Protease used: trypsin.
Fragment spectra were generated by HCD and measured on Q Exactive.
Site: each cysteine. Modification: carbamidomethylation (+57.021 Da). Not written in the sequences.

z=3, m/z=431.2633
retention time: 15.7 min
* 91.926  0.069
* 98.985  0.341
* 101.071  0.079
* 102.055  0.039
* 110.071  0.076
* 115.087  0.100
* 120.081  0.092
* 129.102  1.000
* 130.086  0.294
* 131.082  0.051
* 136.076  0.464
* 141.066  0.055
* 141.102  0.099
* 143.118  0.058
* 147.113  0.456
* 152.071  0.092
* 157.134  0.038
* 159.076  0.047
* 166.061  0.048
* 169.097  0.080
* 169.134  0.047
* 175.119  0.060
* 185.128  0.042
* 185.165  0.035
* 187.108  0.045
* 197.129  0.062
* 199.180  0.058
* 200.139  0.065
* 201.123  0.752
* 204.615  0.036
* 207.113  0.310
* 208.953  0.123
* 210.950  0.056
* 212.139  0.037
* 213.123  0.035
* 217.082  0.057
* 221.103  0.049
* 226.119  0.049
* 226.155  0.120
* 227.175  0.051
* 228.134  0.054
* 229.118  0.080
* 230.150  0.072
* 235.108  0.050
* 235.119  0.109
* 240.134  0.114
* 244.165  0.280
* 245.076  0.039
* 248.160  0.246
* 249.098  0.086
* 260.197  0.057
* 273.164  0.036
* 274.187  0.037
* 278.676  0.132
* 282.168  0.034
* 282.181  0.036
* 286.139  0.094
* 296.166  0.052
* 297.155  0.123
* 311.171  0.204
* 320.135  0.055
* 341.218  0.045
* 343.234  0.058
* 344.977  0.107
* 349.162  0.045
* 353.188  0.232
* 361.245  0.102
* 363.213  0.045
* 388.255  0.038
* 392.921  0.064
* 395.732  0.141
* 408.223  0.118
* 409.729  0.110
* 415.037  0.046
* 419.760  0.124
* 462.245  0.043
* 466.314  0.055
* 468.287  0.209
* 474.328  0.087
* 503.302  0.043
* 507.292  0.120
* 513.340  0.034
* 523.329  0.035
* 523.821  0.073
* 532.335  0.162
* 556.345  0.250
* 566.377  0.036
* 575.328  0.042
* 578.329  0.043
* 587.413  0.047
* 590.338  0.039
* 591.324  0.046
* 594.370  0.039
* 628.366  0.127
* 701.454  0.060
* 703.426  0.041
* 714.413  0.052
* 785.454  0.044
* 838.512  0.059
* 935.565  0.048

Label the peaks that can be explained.
147.113: y1, 248.160: y2, 361.245: y3, 474.328: y4, 587.413: y5, 701.454: y6, 838.512: y7, 419.760: y7(2+), 935.565: y8, 468.287: y8(2+), 532.335: y9(2+), 392.921: y10(3+), 229.118: b2, 591.324: b5, 296.166: b5(2+), 353.188: b6(2+), 409.729: b7(2+), 129.102: y1-H2O, 130.086: y1-NH3, 230.150: y2-H2O, 343.234: y3-H2O, 523.329: y9-H2O(2+), 523.821: y9-NH3(2+), 201.123: a2, 341.218: int NIL, 349.162: int PHN, 363.213: int KPH, 462.245: int PHNI, 575.328: int PHNIL, 110.071: immonium H

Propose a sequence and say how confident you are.
DIKPHNILLTK, 99%